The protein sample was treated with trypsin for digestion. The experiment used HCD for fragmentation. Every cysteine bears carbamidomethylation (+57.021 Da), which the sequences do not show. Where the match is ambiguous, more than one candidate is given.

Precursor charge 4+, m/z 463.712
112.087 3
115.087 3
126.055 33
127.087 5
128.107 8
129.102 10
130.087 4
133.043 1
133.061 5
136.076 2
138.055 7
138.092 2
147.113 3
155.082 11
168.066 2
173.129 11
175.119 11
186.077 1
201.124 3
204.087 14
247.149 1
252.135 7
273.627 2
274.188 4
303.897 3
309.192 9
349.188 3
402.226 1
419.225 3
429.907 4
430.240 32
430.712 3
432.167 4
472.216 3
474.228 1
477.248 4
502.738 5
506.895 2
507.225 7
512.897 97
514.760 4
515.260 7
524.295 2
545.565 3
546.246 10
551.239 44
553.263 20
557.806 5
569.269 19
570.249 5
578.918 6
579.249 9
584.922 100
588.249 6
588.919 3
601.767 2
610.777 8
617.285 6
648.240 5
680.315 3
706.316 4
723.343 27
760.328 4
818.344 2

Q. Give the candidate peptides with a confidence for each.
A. VTDCRDTGSSRAPNCR
Match probability: 0.99
Also possible: none close

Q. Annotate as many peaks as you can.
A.
R-NH3 immonium: 112.09
C(cam) immonium: 133.04
a2+: 173.13
y1+: 175.12
b2+: 201.12
y4++: 273.63
y7++: 430.71
y3-NH3+: 432.17
y8++: 474.23
y9++: 502.74
y13+++: 512.90
y4+: 546.25
y14+++: 551.24
y10++: 553.26
y15+++: 584.92
y11-H2O++: 601.77
y11++: 610.78
y5+: 617.29
y12-NH3++: 680.32
y13-NH3++: 760.33

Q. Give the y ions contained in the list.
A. y1, y4, y5, y7, y8, y9, y10, y11, y13, y14 and y15.

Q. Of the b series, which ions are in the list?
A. b2.

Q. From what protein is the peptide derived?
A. Ribonuclease 4 (RNASE4, P34096), residues 106 to 121.